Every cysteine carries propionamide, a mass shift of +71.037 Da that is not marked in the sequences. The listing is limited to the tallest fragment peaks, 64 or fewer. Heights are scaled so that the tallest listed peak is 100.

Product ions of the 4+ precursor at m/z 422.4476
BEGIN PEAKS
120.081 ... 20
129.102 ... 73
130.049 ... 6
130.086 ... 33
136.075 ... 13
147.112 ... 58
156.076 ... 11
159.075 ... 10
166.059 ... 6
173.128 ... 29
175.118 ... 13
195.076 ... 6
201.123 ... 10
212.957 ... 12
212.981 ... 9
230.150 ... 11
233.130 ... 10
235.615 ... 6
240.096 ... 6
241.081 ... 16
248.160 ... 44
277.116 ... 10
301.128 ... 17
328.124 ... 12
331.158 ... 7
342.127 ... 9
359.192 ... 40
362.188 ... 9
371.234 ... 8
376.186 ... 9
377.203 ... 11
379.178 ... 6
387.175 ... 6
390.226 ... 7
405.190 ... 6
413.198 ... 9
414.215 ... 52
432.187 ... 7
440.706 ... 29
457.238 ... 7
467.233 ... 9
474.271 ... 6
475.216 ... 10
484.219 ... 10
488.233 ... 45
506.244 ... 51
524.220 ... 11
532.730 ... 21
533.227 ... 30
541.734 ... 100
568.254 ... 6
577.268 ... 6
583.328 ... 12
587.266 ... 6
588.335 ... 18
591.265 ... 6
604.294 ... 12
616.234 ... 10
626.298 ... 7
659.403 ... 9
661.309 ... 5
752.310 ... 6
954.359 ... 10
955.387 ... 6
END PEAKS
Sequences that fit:
1) KSNHHFESDVEETK	very strong
Modifications: none; Formula: C71H107N21O27; Calculated mass: 1685.7645 Da; Error: -1.9 ppm; Explained intensity: 60%; Cleavages seen: 10 of 13; Protein's organism: Bos taurus
Peak annotations: {"120.081": "immonium F", "129.102": "y1-H2O", "130.086": "y1-NH3", "147.112": "y1", "230.150": "y2-H2O", "248.160": "y2", "277.116": "internal FE", "359.192": "y3-H2O", "376.186": "b6^2", "377.203": "y3", "432.187": "b7-NH3^2", "440.706": "b7^2", "467.233": "b4", "475.216": "b8-H2O^2", "484.219": "b8^2", "488.233": "y4-H2O", "506.244": "y4", "532.730": "b9-H2O^2", "533.227": "b9-NH3^2", "541.734": "b9^2", "587.266": "b5-NH3", "591.265": "b10^2", "604.294": "b5"}

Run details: The sample under study is from Bos taurus. Enzymatic digestion was performed using trypsin. MS/MS acquired on Q Exactive HF.